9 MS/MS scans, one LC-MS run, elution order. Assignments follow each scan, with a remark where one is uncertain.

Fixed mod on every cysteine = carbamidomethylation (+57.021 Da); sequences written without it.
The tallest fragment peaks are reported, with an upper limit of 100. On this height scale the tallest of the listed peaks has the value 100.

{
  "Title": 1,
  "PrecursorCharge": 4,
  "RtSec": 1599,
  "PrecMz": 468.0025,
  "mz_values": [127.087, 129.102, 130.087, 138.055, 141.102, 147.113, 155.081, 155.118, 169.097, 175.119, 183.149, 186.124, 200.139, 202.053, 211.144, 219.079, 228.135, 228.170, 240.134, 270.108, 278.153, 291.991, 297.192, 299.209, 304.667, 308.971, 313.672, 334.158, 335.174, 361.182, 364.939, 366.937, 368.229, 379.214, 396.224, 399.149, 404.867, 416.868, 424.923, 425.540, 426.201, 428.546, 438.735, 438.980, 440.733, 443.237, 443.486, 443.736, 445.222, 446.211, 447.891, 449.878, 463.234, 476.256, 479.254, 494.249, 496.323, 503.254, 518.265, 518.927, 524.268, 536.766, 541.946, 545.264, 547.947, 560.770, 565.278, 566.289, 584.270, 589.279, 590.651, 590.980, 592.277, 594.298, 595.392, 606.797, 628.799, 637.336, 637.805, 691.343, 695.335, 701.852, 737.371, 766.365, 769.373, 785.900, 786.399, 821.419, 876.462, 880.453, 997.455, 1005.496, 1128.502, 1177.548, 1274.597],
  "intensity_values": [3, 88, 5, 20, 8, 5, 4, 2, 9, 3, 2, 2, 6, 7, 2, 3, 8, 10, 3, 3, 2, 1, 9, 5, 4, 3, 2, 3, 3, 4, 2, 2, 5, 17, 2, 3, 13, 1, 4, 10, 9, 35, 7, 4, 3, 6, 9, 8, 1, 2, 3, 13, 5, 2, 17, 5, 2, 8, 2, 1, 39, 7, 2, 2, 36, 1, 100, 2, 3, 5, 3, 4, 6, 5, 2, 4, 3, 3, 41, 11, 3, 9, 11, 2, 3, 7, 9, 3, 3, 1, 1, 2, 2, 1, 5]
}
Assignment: VKAPAKPGDEGKVEQGMK - 99%
Taxon: Homo sapiens
Interpreted peaks:
129.102: y1-H2O
637.805: y12++
524.268: y15+++
547.947: y16+++
691.343: y6
737.371: y14++
425.540: y12+++
228.170: b2
701.852: y13++
297.192: KAP internal
443.486: y17++++ iso1
786.399: y15++ iso1
141.102: b3-H2O++
443.736: y17++++ iso2
503.254: y9++
438.735: y8++
785.900: y15++
443.237: y17++++
592.277: y5
368.229: KAPA internal
147.113: y1
589.279: y11++
299.209: b3
494.249: y9-H2O++
1274.597: y12
130.087: y1-NH3
463.234: y4
240.134: APA internal
590.651: y17+++
584.270: PGDEGK internal
335.174: y3
270.108: PGD internal
876.462: y8
399.149: PGDE internal
821.419: y16++
628.799: y12-H2O++
446.211: y4-NH3
566.289: PAKPGD internal
1005.496: y9
278.153: y2
595.392: b6
211.144: b2-NH3
445.222: y4-H2O
560.770: y10++
1177.548: y11

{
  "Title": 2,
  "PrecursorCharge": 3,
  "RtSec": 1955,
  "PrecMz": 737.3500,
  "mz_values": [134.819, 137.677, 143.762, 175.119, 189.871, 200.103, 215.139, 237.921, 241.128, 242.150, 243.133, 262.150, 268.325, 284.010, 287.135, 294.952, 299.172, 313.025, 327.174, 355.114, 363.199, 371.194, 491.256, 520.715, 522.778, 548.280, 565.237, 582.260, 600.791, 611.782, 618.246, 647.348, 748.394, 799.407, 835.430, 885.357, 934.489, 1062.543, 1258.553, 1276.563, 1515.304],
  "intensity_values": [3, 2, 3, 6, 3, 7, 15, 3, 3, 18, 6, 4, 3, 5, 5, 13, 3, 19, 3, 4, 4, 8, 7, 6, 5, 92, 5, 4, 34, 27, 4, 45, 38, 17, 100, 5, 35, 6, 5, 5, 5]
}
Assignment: GALETDNSNSSAQVSTVGQTSR at M+1 - 90%
Taxon: Homo sapiens
Interpreted peaks:
835.430: y8
548.280: y5
647.348: y6
748.394: y7
934.489: y9
242.150: b3
215.139: LE-CO internal
371.194: b4
491.256: y4
200.103: AQ internal
243.133: LE internal
175.119: y1
1062.543: y10
885.357: b9-NH3
522.778: y10-H2O++
287.135: SAQ internal
262.150: y2
363.199: y3
299.172: AQV internal

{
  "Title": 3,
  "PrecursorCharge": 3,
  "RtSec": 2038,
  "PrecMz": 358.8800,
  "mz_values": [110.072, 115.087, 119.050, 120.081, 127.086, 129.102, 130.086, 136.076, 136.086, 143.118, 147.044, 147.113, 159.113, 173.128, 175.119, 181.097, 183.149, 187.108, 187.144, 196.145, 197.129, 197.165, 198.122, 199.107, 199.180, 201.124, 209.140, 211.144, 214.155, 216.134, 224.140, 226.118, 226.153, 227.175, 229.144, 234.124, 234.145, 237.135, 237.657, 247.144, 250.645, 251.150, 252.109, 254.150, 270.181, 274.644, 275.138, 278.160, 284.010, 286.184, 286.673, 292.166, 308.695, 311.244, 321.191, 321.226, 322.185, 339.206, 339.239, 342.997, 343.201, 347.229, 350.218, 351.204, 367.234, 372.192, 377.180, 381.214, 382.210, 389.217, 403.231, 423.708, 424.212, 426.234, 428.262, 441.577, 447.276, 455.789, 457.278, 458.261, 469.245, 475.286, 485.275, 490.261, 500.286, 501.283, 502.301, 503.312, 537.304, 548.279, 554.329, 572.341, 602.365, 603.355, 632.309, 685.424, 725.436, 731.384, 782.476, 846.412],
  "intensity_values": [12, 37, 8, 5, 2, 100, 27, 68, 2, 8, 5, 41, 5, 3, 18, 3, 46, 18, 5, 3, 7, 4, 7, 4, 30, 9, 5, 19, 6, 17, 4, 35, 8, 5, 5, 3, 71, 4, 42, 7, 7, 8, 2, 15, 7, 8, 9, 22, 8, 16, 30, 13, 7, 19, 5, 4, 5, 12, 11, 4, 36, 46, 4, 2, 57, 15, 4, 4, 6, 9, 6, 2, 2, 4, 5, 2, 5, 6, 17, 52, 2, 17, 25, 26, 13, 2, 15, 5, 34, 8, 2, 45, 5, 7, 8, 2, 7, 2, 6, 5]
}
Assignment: YKPLPQISK at M+1 - 90%
Taxon: Homo sapiens
Interpreted peaks:
129.102: y1-H2O
234.145: y2
136.076: Y immonium
458.261: y4-NH3
347.229: y3
572.341: y5
147.113: y1
286.673: y5++
130.086: y1-NH3
485.275: b4-NH3
278.160: y5-NH3++
216.134: y2-H2O
457.278: y4-H2O
475.286: y4
372.192: b3-NH3
502.301: b4
292.166: b2
339.239: KPL internal
389.217: b3
275.138: b2-NH3
782.476: y7
455.789: y8++
229.144: y4-H2O++
447.276: y8-NH3++
426.234: PQIS internal
554.329: y5-H2O
685.424: y6

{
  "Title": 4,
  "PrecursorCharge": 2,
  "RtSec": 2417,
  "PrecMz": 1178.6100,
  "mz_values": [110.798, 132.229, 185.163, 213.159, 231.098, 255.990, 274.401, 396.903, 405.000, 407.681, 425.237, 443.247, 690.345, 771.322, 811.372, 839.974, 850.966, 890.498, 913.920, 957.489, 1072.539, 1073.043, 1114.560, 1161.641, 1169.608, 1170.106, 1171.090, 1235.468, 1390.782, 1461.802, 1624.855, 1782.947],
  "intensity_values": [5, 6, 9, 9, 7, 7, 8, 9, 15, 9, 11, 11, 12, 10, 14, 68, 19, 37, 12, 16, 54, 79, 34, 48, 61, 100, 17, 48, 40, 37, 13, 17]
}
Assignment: LVTEMGTYATQSALSSSRPTKK - 90%
Taxon: Homo sapiens
Interpreted peaks:
1170.106: prec-NH3++
1073.043: y20++ iso1
1169.608: prec-H2O++
1072.539: y20++
1161.641: y11
1390.782: y13
1461.802: y14
890.498: y8
1782.947: y17
957.489: y18++
1624.855: y15
443.247: b4
425.237: b4-H2O
185.163: a2
213.159: b2
231.098: TE internal

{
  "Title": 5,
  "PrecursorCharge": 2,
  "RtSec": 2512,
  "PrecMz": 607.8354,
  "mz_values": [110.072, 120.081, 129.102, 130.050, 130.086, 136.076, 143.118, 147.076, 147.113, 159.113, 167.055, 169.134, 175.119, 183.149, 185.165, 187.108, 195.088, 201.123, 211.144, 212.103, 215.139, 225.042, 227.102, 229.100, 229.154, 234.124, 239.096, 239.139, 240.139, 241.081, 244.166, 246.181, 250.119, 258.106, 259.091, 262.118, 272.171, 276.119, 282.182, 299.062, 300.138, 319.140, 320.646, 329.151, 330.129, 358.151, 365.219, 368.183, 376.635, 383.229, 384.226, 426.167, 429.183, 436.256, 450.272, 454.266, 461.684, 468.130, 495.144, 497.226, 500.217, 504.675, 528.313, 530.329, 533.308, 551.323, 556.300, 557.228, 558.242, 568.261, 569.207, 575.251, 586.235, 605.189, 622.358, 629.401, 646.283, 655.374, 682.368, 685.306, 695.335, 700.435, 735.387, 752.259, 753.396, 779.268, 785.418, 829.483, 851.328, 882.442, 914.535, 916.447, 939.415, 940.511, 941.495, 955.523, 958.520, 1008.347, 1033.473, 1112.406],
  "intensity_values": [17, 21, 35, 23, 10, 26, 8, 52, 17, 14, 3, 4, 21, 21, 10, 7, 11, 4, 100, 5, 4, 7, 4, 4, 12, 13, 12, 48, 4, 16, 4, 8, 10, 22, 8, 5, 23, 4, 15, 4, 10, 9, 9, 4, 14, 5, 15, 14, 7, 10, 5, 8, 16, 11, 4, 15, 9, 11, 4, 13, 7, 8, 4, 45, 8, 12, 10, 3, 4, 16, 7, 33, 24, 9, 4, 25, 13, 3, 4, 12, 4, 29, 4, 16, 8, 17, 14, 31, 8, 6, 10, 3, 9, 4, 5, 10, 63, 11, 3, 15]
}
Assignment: [Acetyl]-TLEEAVGNIVK - 99%
Taxon: Homo sapiens
Interpreted peaks:
958.520: y9
239.139: b2-H2O
530.329: y5
129.102: y1-H2O
829.483: y8
700.435: y7
629.401: y6
147.113: y1
568.261: b5-H2O
368.183: b3-H2O
330.129: EEA internal
497.226: b4-H2O
229.154: a2
130.086: y1-NH3
246.181: y2
384.226: VGNI internal
941.495: y9-NH3
940.511: y9-H2O

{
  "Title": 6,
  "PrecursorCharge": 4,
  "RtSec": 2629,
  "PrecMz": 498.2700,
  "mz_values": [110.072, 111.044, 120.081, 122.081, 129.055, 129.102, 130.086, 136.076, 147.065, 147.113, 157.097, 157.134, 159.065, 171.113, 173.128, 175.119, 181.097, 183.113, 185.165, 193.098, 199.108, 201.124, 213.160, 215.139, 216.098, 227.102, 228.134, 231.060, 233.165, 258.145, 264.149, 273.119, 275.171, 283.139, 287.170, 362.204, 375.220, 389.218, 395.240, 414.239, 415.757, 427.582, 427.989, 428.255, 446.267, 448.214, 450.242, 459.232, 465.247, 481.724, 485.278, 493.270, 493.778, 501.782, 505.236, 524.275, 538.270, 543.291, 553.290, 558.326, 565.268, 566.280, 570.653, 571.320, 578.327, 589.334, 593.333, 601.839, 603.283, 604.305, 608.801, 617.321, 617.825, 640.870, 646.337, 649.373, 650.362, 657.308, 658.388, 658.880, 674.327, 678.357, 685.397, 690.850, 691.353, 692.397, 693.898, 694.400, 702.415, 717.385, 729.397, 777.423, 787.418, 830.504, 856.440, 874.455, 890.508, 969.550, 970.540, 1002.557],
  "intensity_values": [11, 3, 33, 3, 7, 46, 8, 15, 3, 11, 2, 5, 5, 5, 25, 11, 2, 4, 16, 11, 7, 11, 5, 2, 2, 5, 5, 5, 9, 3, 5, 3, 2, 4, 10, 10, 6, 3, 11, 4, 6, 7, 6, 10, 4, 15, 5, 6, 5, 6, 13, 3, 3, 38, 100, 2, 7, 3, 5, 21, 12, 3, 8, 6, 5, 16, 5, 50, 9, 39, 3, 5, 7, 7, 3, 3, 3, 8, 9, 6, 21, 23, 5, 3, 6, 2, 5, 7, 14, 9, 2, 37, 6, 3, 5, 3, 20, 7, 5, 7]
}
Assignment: AKSQGMALSLGDKINLSQK at M+1 - 90%
Taxon: Homo sapiens
Interpreted peaks:
601.839: y11++
129.102: y1-H2O
501.782: y9++
674.327: b7
558.326: y10++
589.334: y5
702.415: y6
147.113: y1
287.170: b3
362.204: y3
658.388: y12++
603.283: b6
130.086: y1-NH3
657.308: b7-NH3
694.400: y13++ iso1
1002.557: y9
571.320: y5-H2O
787.418: b8
415.757: y7++
693.898: y13++
593.333: y11-NH3++
856.440: b9-H2O
685.397: y6-NH3
183.113: b2-NH3
493.270: y9-NH3++
830.504: y7
493.778: prec-NH3++++
258.145: y2-NH3
273.119: SQG internal
874.455: b9
646.337: a7
543.291: b16+++
649.373: y12-H2O++
275.171: y2

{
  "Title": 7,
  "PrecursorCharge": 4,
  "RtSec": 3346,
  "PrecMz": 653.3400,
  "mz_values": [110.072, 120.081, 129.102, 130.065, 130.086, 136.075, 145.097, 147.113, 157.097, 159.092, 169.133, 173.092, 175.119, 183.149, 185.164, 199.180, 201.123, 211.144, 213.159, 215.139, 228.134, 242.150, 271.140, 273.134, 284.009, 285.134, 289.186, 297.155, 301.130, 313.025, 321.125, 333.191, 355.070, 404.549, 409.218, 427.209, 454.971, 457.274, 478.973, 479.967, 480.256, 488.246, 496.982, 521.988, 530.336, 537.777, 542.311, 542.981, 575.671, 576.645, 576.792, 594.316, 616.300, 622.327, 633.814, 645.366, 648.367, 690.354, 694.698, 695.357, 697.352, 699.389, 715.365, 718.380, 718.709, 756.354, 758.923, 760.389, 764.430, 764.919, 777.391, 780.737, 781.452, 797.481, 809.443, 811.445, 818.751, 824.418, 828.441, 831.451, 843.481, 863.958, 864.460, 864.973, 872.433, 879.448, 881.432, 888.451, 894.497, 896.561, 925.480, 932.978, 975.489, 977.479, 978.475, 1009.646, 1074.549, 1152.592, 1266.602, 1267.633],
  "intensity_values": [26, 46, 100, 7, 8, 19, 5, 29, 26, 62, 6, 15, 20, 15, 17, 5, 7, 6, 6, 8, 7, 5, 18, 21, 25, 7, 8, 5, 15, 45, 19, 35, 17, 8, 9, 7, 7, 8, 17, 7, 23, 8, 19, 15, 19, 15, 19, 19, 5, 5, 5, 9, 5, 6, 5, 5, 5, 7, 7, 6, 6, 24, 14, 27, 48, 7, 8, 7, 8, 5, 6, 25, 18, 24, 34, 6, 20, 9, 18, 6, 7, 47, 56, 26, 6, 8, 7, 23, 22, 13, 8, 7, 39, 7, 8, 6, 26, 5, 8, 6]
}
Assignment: GVNWAAFHPTMPLIVSGADDRQVK at M+1 - 90%
Taxon: Homo sapiens
Interpreted peaks:
129.102: a2
159.092: W immonium
864.460: y16++ iso1
718.709: y20+++ iso1
863.958: y16++
120.081: F immonium
975.489: y9
147.113: y1
718.380: y20+++
110.072: H immonium
157.097: b2
1074.549: y10
699.389: y13++
888.451: y8
530.336: y4
271.140: b3
537.777: y10++
594.316: y11++
130.086: y1-NH3
488.246: y9++
925.480: b18++
694.698: y19+++
427.209: AAFH internal
760.389: y6
881.432: b17-NH3++
1267.633: y23-H2O++
764.919: y14++
645.366: y5

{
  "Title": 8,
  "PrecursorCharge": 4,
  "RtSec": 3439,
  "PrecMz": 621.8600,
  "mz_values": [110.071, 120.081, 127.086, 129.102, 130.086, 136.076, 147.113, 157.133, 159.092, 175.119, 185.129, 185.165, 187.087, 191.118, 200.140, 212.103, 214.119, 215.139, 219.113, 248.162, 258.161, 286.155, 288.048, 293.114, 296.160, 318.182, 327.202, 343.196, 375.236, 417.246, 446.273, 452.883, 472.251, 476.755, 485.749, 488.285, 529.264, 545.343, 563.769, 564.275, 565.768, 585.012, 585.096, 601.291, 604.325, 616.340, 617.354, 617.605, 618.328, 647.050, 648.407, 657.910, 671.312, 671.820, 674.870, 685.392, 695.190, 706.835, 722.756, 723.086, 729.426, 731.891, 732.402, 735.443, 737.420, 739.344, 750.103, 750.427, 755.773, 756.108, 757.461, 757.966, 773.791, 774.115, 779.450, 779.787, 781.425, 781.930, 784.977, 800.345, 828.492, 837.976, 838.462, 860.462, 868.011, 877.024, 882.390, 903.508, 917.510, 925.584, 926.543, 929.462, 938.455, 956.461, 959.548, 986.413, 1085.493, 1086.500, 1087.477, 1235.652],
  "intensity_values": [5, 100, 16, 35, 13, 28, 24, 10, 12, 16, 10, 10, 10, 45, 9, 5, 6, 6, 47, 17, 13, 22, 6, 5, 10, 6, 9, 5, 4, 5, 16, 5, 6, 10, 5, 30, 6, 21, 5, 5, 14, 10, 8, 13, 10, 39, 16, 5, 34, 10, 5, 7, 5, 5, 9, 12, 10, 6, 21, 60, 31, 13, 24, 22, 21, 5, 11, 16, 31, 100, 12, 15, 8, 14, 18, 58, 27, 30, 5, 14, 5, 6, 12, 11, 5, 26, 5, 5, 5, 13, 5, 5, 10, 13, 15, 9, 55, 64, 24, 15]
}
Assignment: FAVLDRMHSLLIKNLKNEITK at M+1 - 90%
Taxon: Homo sapiens
Interpreted peaks:
120.081: F immonium
756.108: y19+++ iso1
723.086: y18+++ iso1
779.787: b20+++
219.113: b2
191.118: a2
129.102: y1-H2O
755.773: y19+++
147.113: y1
722.756: y18+++
779.450: y20+++
248.162: y2
617.354: prec-NH3++++
757.966: y13++ iso1
959.548: y8
130.086: y1-NH3
757.461: y13++
604.325: y5
529.264: b9++
318.182: b3
110.071: H immonium
648.407: y11-H2O++
828.492: y7-NH3
617.605: prec-NH3++++ iso1
485.749: b8++

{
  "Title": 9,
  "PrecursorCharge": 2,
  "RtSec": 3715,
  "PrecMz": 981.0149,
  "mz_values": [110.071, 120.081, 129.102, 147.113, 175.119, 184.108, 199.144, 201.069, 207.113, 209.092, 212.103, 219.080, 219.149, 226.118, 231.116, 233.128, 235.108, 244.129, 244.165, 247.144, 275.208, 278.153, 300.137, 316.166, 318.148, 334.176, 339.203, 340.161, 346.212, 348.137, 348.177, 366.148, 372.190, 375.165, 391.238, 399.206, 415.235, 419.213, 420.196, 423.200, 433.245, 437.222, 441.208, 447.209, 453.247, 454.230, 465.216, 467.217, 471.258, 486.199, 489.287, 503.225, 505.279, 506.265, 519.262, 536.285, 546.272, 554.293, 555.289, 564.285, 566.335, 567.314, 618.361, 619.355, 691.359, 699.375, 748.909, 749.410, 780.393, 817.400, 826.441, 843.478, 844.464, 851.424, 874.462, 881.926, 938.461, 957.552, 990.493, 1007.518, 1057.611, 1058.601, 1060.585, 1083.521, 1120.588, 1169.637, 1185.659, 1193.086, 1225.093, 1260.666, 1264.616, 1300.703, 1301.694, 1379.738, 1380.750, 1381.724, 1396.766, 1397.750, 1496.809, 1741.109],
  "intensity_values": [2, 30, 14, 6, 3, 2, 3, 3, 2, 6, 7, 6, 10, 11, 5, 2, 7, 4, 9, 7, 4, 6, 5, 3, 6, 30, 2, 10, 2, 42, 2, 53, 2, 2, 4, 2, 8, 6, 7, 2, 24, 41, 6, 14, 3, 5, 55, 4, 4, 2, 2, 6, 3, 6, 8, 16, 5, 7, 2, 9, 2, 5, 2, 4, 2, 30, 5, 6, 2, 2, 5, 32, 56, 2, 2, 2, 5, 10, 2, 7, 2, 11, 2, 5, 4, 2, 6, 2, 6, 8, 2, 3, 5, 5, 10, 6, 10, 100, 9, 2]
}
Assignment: MSFVVPNQTLPQLN[Deamidated]IMK - 65%; or MSFVVPNQTLPQ[Deamidated]LNIMK - 25%; or MSFVVPN[Deamidated]QTLPQLNIMK - 10%
Taxon: Homo sapiens
Interpreted peaks under the best match:
1397.750: y12
844.464: y7
465.216: b4
366.148: b3
348.137: b3-H2O
437.222: a4
334.176: SFV internal
699.375: y12++
120.081: F immonium
433.245: SFVV internal
129.102: y1-H2O
447.209: b4-H2O
1058.601: y9
226.118: PQ internal
219.149: FV-CO internal
957.552: y8
340.161: PNQ internal
564.285: b5
1496.809: y13
554.293: PNQTL internal
235.108: SF internal
247.144: FV internal
212.103: PN internal
219.080: b2
441.208: PNQT internal
506.265: y4
749.410: y13++ iso1
278.153: y2
147.113: y1
1379.738: y12-H2O
546.272: b5-H2O
567.314: PQLN[Deamidated]I internal
748.909: y13++
454.230: PQLN[Deamidated] internal
391.238: y3
619.355: y5
1300.703: y11
199.144: VV internal
316.166: SFV-H2O internal
201.069: b2-H2O
339.203: LPQ internal
1169.637: y10-NH3
346.212: FVV internal
184.108: PN-CO internal
207.113: SF-CO internal

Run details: The sample originates from Homo sapiens. Digestion was done with trypsin. Fragmentation | HCD.